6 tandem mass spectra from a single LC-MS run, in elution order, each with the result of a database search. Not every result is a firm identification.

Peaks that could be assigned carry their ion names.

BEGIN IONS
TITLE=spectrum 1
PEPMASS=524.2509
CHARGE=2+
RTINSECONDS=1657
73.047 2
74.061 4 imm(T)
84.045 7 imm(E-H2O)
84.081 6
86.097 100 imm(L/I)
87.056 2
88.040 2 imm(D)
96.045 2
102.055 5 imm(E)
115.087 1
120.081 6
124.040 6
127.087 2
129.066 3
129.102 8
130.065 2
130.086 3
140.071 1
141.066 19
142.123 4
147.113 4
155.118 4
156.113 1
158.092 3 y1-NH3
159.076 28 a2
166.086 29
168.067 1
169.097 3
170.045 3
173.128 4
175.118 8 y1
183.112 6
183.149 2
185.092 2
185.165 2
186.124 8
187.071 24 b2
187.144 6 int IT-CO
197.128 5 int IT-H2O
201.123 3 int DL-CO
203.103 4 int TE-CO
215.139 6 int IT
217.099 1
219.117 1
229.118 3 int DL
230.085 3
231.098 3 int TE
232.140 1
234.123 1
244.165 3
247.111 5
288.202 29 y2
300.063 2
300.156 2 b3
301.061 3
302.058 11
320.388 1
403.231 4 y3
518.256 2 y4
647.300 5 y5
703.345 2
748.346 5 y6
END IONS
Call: GEITEDDLR
Chance of being right: 99%
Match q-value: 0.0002; Stretches of unproven order: G1-E2

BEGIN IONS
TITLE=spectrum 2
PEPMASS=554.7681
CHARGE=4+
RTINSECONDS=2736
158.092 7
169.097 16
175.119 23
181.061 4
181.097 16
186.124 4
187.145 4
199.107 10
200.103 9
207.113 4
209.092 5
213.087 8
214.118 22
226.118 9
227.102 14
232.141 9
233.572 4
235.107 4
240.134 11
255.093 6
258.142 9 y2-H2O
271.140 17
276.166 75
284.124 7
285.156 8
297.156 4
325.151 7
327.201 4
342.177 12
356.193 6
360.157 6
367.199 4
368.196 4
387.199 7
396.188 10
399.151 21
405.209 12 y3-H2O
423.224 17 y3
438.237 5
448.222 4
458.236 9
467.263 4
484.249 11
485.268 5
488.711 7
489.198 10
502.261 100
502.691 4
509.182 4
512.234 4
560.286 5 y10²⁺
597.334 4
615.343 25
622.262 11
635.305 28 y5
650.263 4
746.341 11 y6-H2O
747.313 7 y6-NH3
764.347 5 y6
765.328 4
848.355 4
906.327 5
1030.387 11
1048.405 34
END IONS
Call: YQDDKYANVGGLKEPDFEK
Chance of being right: 60%

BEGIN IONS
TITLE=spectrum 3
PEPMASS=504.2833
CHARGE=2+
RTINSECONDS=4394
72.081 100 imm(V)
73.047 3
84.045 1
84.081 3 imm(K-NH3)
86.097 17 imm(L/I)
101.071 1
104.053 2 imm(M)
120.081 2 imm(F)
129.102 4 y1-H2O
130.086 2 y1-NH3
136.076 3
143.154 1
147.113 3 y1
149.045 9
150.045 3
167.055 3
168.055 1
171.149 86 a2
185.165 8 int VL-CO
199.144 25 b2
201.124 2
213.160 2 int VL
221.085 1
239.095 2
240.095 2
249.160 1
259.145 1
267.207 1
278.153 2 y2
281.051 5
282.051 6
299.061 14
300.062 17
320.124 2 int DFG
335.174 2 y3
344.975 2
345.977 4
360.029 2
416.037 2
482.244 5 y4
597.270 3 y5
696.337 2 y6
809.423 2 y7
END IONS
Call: VVLVDFGMK
Chance of being right: 99%
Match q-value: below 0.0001; Stretches of unproven order: none

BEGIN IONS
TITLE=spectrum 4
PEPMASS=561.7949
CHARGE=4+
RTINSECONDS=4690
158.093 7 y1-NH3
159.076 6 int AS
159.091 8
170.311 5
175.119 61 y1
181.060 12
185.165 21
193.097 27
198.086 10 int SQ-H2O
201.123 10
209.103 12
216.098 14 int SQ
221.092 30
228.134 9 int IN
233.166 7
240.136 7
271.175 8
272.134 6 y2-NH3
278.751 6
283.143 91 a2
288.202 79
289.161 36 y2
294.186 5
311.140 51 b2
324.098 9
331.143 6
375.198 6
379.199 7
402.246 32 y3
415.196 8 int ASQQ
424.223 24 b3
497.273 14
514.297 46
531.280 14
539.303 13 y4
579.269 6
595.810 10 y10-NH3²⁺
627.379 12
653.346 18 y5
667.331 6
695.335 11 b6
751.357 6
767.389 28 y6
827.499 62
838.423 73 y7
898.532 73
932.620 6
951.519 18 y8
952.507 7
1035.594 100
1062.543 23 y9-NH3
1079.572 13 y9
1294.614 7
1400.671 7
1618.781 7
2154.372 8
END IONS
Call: YFLVGDIAASQQLANNHINR
Chance of being right: 99%
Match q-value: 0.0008; Stretches of unproven order: Y1-F2, V4-D6, I7-Q11
Probably mixed in: YGCINVHASLLPELR/3 at m/z 562.30, with 221.092 [b2], 288.202 [y2], 324.098 [b3], 514.297 [y4], 627.379 [y5], 827.499 [y7], 898.532 [y8], 1035.594 [y9]

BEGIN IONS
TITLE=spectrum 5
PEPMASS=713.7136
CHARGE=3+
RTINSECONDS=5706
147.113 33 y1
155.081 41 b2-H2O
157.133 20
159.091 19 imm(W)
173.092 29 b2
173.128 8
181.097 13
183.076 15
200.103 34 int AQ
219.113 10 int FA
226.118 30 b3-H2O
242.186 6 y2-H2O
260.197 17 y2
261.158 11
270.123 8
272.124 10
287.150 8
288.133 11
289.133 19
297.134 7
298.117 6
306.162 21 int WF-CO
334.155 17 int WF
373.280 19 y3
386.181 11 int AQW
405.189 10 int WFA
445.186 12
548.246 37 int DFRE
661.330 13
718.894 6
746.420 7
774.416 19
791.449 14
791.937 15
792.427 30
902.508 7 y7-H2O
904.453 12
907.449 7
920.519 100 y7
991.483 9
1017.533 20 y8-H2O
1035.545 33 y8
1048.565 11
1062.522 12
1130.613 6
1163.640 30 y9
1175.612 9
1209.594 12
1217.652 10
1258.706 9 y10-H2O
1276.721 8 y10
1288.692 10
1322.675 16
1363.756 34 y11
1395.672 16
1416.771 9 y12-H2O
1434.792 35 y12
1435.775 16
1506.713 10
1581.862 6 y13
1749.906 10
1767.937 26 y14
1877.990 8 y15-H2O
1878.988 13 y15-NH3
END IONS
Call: ATAQWFASIKDFREDLLK
Chance of being right: 99%
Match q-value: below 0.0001; Stretches of unproven order: A1-T2, A3-Q4, F12-D15

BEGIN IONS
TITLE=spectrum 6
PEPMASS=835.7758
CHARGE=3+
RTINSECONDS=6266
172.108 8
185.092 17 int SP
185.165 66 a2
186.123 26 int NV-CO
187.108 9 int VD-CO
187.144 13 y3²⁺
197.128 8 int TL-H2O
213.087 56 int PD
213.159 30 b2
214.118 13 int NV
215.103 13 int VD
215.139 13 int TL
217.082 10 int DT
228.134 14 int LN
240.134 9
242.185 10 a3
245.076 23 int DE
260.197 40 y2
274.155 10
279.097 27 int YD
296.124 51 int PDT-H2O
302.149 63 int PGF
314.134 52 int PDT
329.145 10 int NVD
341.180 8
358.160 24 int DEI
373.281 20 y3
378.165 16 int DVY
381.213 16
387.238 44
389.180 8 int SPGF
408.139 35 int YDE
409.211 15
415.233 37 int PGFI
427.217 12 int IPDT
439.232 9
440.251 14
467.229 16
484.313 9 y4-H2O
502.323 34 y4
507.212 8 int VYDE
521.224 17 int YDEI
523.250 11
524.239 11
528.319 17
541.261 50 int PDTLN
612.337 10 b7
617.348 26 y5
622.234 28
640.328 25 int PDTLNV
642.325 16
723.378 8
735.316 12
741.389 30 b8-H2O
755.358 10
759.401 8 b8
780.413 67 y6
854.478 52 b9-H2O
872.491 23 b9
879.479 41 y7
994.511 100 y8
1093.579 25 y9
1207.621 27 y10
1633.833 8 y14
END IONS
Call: LVGTSPGFIPDTLNVDVYDEILK
Chance of being right: 99%
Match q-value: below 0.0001; Stretches of unproven order: L1-V2, G3-G7, P10-L13, L22-K23

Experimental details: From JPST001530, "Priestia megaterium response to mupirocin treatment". Sample: Priestia megaterium NBRC 15308 = ATCC 14581. Sample details: strain: NBRC 15308 (ATCC 14581). For digestion, trypsin was used. Analysis was carried out on Q Exactive.